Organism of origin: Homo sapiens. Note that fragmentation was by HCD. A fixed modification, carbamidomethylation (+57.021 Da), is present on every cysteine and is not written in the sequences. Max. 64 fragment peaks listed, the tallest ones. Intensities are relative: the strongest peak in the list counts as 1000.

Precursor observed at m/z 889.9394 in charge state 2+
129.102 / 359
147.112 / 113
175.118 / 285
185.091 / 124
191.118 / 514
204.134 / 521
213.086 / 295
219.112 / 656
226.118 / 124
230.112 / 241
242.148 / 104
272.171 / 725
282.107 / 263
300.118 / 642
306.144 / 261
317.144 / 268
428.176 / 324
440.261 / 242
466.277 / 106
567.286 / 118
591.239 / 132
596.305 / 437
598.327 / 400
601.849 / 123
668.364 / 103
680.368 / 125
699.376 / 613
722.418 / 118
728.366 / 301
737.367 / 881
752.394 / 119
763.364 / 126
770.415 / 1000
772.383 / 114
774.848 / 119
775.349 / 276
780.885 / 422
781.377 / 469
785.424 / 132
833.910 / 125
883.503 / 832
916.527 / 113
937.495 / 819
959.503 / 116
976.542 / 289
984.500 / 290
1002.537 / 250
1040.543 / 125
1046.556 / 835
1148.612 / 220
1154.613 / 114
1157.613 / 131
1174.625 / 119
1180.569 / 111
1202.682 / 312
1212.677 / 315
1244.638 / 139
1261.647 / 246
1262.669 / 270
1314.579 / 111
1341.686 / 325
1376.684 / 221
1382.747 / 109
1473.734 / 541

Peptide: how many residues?
It has 17 residues.

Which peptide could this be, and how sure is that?
AFSPDSQYLATGTHVGK [near certain, 99%]

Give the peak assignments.
y1-H2O (129.102), y1 (147.112), internal-SP (185.091), a2 (191.118), y2 (204.134), internal-PD (213.086), b2 (219.112), internal-ATG (230.112), internal-SPD-H2O (282.107), internal-SPD (300.118), b3 (306.144), internal-PDSQ (428.176), y4 (440.261), internal-PDSQY (591.239), y6 (598.327), y7 (699.376), y14-H2O(2+) (728.366), y14(2+) (737.367), y8-H2O (752.394), y8 (770.415), y15(2+) (780.885), y9 (883.503), y10 (1046.556), y11 (1174.625), y12-NH3 (1244.638), y12 (1261.647), y13 (1376.684), y14 (1473.734)

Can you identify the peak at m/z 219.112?
mz=219.112; ion=b2; description=the first 2 residues (AF), charge 1+